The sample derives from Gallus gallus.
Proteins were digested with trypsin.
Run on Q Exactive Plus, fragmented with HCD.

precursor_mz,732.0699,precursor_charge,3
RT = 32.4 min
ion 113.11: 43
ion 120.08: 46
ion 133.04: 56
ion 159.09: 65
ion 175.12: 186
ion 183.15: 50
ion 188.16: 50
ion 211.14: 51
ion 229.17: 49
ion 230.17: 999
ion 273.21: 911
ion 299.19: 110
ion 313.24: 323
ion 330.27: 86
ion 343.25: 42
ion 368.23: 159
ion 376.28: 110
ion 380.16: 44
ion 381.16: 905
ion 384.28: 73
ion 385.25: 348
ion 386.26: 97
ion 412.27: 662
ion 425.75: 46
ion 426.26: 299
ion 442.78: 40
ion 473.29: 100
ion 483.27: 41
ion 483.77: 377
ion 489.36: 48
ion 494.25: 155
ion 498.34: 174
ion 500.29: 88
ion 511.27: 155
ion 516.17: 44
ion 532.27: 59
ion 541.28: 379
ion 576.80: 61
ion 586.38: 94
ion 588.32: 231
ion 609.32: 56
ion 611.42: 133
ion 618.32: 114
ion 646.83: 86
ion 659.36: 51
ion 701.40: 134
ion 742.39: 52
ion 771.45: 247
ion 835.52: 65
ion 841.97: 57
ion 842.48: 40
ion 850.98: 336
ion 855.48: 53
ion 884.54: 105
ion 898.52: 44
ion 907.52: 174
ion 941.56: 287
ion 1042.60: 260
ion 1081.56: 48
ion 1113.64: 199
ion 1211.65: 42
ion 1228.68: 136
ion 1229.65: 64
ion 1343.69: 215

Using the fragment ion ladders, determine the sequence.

The precursor ion (m/z 732.0699, charge 3+) has a neutral mass of 2193.188 Da.

Starting from water plus a proton (19.018), the y series reads from the C-terminus:
y1 175.12: +156.10 = R
y3 385.25: +210.13 = a gap (could be L/I + P, in either order)
y4 498.34: +113.09 = L/I
y5 611.42: +113.08 = L/I
y6 771.45: +160.03 = C(+57.02)
y7 884.54: +113.09 = L/I
y8 941.56: +57.02 = G
y9 1042.60: +101.04 = T
y10 1113.64: +71.04 = A
y11 1228.68: +115.04 = D
y12 1343.69: +115.01 = D
Subtract the last y ion from the whole peptide (MH+): 850.51 = an unresolved gap

The b series goes from the N-terminus, and its starting value is a proton (1.007):
b1 381.16: +380.15 = C(+47.98) with the terminal +229.16
b2 494.25: +113.09 = L/I
b(n) 1081.56: +587.31 = an unresolved gap

Across the two ladders, b 494.25 to the complement of y 1343.69: 357.26 = K(+229.16)

From these steps alone: [TMT6plex]-C[Trioxidation]LK[TMT6plex]DDATGLC[Carbamidomethyl]LL[gap 210.13]R. L is written for L/I.

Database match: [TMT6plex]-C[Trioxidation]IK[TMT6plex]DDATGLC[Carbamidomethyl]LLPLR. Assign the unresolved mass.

210.13 = PL (calculated 210.137)
The whole peptide comes to 2193.190 Da, against 2193.188 measured.

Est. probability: 0.90
Identified fragments:
m/z 175.12: y1
m/z 385.25: y3
m/z 498.34: y4
m/z 611.42: y5
m/z 771.45: y6
m/z 884.54: y7
m/z 941.56: y8
m/z 1042.60: y9
m/z 1113.64: y10
m/z 1228.68: y11
m/z 1343.69: y12
m/z 850.98: y13^2+
m/z 907.52: y14^2+
m/z 381.16: b1
m/z 494.25: b2
m/z 426.26: b3^2+
m/z 483.77: b4^2+
m/z 1081.56: b5
m/z 541.28: b5^2+
m/z 576.80: b6^2+
m/z 368.23: y3-17
m/z 1211.65: y11-17
m/z 841.97: y13-18^2+
m/z 898.52: y14-18^2+
m/z 532.27: b5-18^2+
m/z 618.32: b7-18^2+
m/z 646.83: b8-18^2+
m/z 183.15: LP-28 internal
m/z 211.14: LP internal
m/z 586.38: IK[TMT6plex]D internal
m/z 588.32: K[TMT6plex]DD internal
m/z 701.40: IK[TMT6plex]DD internal
m/z 133.04: Imm-C(cam)
m/z 230.17: cleaved tag